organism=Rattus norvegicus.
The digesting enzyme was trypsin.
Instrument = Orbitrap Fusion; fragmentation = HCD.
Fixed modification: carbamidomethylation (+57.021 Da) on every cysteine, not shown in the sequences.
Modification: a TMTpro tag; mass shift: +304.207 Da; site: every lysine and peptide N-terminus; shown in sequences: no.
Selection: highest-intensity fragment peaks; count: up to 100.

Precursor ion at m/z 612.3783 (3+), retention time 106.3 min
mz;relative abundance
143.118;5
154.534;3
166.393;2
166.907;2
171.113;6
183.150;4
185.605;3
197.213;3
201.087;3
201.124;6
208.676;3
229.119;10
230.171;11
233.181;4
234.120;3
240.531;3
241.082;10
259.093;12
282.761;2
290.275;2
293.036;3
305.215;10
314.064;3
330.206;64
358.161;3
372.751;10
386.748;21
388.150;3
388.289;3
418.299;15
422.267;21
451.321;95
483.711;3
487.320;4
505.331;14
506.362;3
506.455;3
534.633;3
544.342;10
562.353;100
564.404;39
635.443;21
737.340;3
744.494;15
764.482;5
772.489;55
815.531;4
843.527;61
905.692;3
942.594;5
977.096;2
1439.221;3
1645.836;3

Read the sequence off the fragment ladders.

Precursor m/z 612.3783, charge 3+, neutral mass 1834.113 Da.

Beginning at water plus a proton (19.018), read the y ions from the C-terminus:
y1 451.321: +432.303 = K(+304.21)
y2 564.404: +113.083 = L/I
y3 635.443: +71.039 = A
y4 764.482: +129.039 = E
Mass difference, last y ion to MH+: 1070.64 = unidentified residues

b ions: N-terminus first, starting mass one proton (1.007):
b1 418.299: +417.292 = L/I with the terminal +304.21
b2 505.331: +87.032 = S
b3 562.353: +57.022 = G
b5 772.489: +210.136 = maybe L/I + P; order not shown
b6 843.527: +71.038 = A
b7 942.594: +99.067 = V

Given the precursor mass, the b ion at 942.594 and the y ion at 764.482 break bonds that are 129.05 apart: E

Result: LSG[210.136]AVEEALK, incomplete where a mass is shown. Any L could be I.

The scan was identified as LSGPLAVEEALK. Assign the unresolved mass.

PL accounts for the 210.136 gap (calc. 210.137).
Calculated mass 1834.106 Da; observed 1834.113 Da.

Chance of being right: 99%
Fragment assignments:
b3: 562.353
y1: 451.321
b6: 843.527
b5: 772.489
y2: 564.404
y3: 635.443
a5: 744.494
b1: 418.299
b2: 505.331
int. EE: 259.093
cleaved tag: 305.215
int. VE: 229.119
int. EE-H2O: 241.082
b3-H2O: 544.342
int. AV: 171.113
int. VE-CO: 201.124
b7: 942.594
int. AV-CO: 143.118
y4: 764.482
a6: 815.531
b2-H2O: 487.320
int. EA: 201.087
int. VEE: 358.161